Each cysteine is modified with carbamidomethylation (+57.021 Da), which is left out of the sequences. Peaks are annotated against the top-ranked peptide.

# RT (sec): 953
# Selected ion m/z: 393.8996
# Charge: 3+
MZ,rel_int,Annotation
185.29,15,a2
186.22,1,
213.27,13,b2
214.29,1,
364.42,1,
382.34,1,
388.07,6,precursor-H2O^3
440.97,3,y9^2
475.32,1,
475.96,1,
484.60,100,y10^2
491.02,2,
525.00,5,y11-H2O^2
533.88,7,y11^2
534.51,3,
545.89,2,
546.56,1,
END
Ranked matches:
* LVSGVANALAHK, probability 90%
Modified residues: none; Monoisotopic mass: 1178.6772 Da; Mass error: -0.2 ppm; Explained intensity: 91%; Cleavages seen: 3 of 11; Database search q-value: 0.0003; From protein: Globin B1 (LOC100068926, F6RF57); Position in protein: 134-145; Protein's organism: Equus caballus; Order taken from the database: G4-K12

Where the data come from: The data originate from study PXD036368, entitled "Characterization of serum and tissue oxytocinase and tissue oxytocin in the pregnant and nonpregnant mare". organism=Equus caballus. The proteins were cleaved with trypsin. Acquisition was done on Orbitrap Fusion. Fragment masses are of low resolution, good to about 0.5 m/z.